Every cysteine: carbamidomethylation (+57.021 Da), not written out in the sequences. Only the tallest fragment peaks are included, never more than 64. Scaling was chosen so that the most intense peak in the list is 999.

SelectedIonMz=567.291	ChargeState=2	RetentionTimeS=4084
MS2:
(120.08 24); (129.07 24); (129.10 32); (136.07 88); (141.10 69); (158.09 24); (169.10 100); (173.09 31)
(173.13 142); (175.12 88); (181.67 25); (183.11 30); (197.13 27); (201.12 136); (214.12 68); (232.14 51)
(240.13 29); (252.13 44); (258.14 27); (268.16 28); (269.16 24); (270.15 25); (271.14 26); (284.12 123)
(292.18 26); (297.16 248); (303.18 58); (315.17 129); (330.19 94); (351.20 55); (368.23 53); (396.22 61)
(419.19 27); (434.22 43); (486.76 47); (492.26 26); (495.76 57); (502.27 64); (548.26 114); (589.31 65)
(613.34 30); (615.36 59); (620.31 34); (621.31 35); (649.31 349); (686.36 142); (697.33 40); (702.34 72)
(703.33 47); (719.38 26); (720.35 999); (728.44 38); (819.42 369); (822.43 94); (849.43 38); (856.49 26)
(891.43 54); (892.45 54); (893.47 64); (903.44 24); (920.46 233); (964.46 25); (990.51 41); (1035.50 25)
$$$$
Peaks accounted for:
m/z 720.35: y7
m/z 819.42: y8
m/z 649.31: y6
m/z 297.16: b4-H2O
m/z 920.46: y9
m/z 173.13: int(VT-CO)
m/z 201.12: int(VT)
m/z 315.17: b4
m/z 548.26: y5
m/z 175.12: y1
m/z 702.34: y7-H2O
m/z 214.12: b3
m/z 396.22: b5-H2O
m/z 303.18: y3
m/z 232.14: y2
m/z 434.22: y4
m/z 173.09: int(AT)
m/z 183.11: int(VT-H2O)
m/z 240.13: int(GVT-H2O)
m/z 258.14: int(GVT)
m/z 903.44: y9-NH3
m/z 129.07: int(AG)
m/z 158.09: y1-NH3
ID: GGVTVATNMAGR 99%
PTMs: none
Elemental formula: C45H80N16O16S
Calculated mass: 1132.5659 Da
Source protein: Protein translocase subunit SecA 1 (secA1, P9WGP5)
Species: Mycobacterium tuberculosis
Observed mass: 1132.567 Da
Order taken from the database: G1-V3

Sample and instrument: The material is from Mycobacterium tuberculosis H37Rv. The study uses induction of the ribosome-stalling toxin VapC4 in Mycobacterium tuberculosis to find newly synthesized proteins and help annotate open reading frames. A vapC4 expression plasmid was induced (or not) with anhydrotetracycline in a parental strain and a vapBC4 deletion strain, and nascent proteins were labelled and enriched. Proteins were subjected to digestion with trypsin. Measured on Orbitrap Eclipse.